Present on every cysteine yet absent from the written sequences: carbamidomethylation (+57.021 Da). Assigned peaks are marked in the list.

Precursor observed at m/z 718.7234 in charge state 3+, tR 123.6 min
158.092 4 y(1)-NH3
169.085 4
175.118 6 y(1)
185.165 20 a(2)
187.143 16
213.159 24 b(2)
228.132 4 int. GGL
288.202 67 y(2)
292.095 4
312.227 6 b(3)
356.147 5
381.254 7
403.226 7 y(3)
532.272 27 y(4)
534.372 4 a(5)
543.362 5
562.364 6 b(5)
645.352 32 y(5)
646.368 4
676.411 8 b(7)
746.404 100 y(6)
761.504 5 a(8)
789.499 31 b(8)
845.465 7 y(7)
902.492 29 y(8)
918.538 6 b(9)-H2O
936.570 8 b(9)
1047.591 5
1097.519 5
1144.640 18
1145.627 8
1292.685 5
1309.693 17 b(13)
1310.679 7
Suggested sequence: VLVLHGGLFSNDGVTLEDLR
Conf.: 99%
Molecular formula: C96H156N26O30
Error: +0.1 ppm
Protein: Serine/threonine-protein phosphatase 5 (CHLRE_07g326800v5, A8IHM8)
Protein positions: 358-377
Observed mass: 2153.148 Da
Residues whose order the peaks leave open: V1-L2, L4-H5, S10-D12

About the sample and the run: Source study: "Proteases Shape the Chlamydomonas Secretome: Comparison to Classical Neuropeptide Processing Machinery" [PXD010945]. The sample material stems from Chlamydomonas reinhardtii. Sample details: material: soluble secretome of mating gametes; extract: SDS-PAGE gel slice, tryptic digest. The peptides result from digestion with trypsin. Mass spectrometer used: Orbitrap Fusion.